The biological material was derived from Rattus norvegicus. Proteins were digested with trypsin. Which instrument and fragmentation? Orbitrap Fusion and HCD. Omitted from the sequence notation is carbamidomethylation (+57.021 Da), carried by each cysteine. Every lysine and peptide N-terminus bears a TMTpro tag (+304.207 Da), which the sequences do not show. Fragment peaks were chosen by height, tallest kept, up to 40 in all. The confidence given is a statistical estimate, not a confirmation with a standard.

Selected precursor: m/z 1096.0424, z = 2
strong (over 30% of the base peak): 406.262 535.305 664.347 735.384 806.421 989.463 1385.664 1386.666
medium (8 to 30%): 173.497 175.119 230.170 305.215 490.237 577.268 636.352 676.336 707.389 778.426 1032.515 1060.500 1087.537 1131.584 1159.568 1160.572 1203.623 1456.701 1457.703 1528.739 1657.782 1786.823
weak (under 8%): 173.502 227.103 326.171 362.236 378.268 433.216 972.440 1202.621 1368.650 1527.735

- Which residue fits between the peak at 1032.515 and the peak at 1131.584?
  Difference 99.069, in line with valine (V) (residue mass 99.068).

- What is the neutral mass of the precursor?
  2190.070 Da, found by subtracting 1.00728 from the m/z and multiplying the difference by 2.

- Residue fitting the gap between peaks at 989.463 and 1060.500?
  For a gap of 71.037, the match is alanine (A), with residue mass 71.037.

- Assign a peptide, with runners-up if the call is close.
  * TEEAAPEVAPSEVSGGGGSR: 0.99

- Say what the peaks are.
  y(1) = 175.119, PE internal = 227.103, cleaved tag = 305.215, PEV internal = 326.171, a(1) = 378.268, b(1) = 406.262, y(5) = 433.216, y(6) = 490.237, b(2) = 535.305, y(7) = 577.268, a(3) = 636.352, b(3) = 664.347, y(8) = 676.336, a(4) = 707.389, b(4) = 735.384, a(5) = 778.426, b(5) = 806.421, y(11)-NH3 = 972.440, y(11) = 989.463, b(7) = 1032.515, y(12) = 1060.500, precursor-NH3^2 = 1087.537, b(8) = 1131.584, y(13) = 1159.568, y(13) iso1 = 1160.572, b(9) = 1202.621, b(9) iso1 = 1203.623, y(15)-NH3 = 1368.650, y(15) = 1385.664, y(16) = 1456.701, y(17) = 1527.735